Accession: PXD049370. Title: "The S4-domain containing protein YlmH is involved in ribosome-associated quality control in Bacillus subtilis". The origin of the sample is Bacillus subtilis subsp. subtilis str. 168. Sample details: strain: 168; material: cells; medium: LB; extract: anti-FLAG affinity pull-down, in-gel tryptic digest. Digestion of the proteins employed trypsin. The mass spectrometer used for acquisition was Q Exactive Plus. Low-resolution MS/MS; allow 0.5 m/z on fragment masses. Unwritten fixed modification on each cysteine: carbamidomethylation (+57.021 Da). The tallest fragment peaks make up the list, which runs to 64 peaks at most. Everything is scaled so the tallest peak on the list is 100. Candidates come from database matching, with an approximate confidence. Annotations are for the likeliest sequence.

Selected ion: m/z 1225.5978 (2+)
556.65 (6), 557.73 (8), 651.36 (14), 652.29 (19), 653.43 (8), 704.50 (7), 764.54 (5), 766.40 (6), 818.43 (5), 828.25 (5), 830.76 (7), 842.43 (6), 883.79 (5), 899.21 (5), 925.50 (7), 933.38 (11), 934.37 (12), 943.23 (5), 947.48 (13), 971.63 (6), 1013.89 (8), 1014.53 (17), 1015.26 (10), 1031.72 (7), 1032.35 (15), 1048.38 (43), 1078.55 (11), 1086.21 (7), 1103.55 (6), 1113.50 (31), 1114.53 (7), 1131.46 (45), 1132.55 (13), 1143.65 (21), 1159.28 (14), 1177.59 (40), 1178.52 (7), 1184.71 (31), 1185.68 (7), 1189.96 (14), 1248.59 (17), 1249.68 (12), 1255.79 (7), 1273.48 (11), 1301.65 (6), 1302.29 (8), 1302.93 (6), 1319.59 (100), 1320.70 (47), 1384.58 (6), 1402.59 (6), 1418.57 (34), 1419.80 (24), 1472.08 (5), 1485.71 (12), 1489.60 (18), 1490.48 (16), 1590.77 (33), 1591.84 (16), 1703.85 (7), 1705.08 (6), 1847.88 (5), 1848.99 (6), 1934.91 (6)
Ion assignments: 651.36 is y13-H2O++, 704.50 is y7, 842.43 is b8-H2O, 933.38 is a9, 943.23 is b9-H2O, 947.48 is y9, 1014.53 is b10-H2O, 1015.26 is b10-NH3, 1032.35 is b10, 1048.38 is y10, 1103.55 is a11, 1113.50 is b11-H2O, 1131.46 is b11, 1132.55 is b11 iso1, 1177.59 is y11, 1178.52 is y11 iso1, 1248.59 is y12, 1249.68 is y12 iso1, 1273.48 is b13, 1301.65 is y13-H2O, 1319.59 is y13, 1320.70 is y13 iso1, 1384.58 is b14-H2O, 1402.59 is b14, 1418.57 is y14, 1485.71 is b15-H2O, 1489.60 is y15, 1490.48 is y15 iso1, 1590.77 is y16, 1591.84 is y16 iso1, 1703.85 is y17, 1847.88 is b18, 1848.99 is b18 iso1, 1934.91 is b19
Possible sequences:
1) VSDTSEQLTAVAAETNETSGQIAK | 99%
Precursor error: -0.4 ppm
Explained intensity: 69%
Source protein: Methyl-accepting chemotaxis protein McpC (mcpC, P54576)
Position in protein: 359-382
Neutral mass: 2449.181 Da
Order not shown by the fragments: V1-Q7, N16-E17, G20-K24